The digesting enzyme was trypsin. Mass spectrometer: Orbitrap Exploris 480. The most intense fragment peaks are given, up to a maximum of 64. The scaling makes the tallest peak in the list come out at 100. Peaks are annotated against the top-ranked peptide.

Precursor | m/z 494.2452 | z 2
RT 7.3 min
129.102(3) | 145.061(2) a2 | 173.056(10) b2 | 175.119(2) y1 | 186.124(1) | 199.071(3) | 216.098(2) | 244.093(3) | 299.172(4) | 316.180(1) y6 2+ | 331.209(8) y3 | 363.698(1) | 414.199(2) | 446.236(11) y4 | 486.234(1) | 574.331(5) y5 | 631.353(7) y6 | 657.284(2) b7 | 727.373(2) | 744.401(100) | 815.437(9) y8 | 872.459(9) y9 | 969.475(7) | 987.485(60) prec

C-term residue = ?
That is arginine (R).

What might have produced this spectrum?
{"DGSPGKDGVR": "secure"}

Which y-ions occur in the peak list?
y1, y3, y4, y5, y6, y8 and y9.